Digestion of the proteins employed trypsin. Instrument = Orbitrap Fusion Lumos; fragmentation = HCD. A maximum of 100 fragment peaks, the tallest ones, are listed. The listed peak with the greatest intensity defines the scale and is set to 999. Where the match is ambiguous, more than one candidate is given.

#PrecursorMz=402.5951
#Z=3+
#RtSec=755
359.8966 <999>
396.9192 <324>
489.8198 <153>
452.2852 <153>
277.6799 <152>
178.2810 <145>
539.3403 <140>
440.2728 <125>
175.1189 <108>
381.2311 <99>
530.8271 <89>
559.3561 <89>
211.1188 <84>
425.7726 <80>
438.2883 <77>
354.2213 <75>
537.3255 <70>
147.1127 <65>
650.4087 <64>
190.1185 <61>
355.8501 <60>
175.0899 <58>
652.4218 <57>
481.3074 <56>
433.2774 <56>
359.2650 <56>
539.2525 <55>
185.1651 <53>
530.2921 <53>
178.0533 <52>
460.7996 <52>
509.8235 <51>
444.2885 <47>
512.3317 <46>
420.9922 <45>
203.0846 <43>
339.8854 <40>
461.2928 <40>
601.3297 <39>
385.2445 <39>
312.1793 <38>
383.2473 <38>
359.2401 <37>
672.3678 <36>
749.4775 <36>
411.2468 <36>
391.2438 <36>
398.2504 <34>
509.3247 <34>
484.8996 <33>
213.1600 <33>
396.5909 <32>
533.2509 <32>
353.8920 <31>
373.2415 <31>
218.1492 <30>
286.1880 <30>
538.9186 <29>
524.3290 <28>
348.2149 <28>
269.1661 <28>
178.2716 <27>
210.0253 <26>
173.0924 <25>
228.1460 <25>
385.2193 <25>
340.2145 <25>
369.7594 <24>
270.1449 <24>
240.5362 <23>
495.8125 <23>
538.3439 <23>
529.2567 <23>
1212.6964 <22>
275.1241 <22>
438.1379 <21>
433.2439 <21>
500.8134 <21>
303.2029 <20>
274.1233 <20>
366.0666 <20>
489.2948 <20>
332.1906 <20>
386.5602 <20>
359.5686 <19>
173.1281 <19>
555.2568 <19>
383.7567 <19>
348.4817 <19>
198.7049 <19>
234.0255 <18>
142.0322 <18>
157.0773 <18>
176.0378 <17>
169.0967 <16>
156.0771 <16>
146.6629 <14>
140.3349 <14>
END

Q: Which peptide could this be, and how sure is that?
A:
1. ARLGRLVHRK (confidence 99%)

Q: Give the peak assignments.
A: [(147.1127, "y1"), (440.2728, "y3"), (539.3403, "y4"), (652.4218, "y5"), (433.2774, "y7²⁺"), (489.8198, "y8²⁺"), (228.1460, "b2"), (398.2504, "b4"), (277.6799, "b5²⁺"), (383.7567, "b7²⁺"), (452.2852, "b8²⁺"), (286.1880, "y2-NH3"), (481.3074, "y8-NH3²⁺"), (559.3561, "y9-NH3²⁺"), (211.1188, "b2-NH3"), (537.3255, "b5-NH3"), (269.1661, "b5-NH3²⁺"), (650.4087, "b6-NH3"), (749.4775, "b7-NH3"), (396.5909, "prec-H2O³⁺"), (396.9192, "prec-NH3³⁺")]

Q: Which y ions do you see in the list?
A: y1, y3, y4, y5, y7 and y8.

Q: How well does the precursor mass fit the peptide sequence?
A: The error is +0.5 ppm relative to the theoretical m/z of 402.5949.

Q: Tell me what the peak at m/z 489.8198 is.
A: The signal at m/z 489.8198 is annotated y8²⁺: the last 8 residues (LGRLVHRK), charge 2+.